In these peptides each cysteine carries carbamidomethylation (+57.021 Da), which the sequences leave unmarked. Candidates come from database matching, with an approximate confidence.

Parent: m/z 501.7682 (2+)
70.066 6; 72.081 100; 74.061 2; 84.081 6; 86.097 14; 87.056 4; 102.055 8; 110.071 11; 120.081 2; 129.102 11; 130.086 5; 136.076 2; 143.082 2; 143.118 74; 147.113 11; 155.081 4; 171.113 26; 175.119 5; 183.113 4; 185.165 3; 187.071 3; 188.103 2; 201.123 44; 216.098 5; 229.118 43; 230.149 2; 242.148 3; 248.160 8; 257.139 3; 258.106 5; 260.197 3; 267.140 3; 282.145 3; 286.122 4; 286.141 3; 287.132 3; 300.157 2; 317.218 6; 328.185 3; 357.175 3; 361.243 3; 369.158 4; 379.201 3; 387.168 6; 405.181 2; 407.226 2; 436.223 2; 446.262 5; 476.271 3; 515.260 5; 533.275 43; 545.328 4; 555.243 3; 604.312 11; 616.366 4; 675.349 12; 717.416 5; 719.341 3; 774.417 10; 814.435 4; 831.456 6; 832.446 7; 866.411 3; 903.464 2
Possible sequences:
1) VEVAAPGMTK (prob. 0.99)
Modifications: none; Molecular formula: C43H75N11O14S; Theoretical neutral mass: 1001.5216 Da; Mass error: +0.3 ppm; Explained intensity: 77%; Bonds covered: 9 of 9; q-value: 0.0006; Residues the ladder does not order: none
Assignments:
70.066: imm P
72.081: imm V
74.061: imm T
84.081: imm K-NH3
102.055: imm E
129.102: y1-H2O
130.086: y1-NH3
143.082: int(AA)
143.118: int(VA-CO)
147.113: y1
155.081: int(PG)
171.113: int(VA)
201.123: a2
229.118: b2
230.149: y2-H2O
242.148: int(VAA)
248.160: y2
267.140: y5^2+
282.145: int(EVA-H2O)
286.122: int(PGM)
300.157: int(EVA)
328.185: b3
379.201: y3
387.168: int(PGMT)
436.223: y4
515.260: y5-H2O
533.275: y5
604.312: y6
675.349: y7
774.417: y8
903.464: y9

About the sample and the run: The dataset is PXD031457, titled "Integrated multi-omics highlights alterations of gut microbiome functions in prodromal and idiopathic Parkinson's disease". Enzyme: trypsin. These spectra were measured on Q Exactive HF.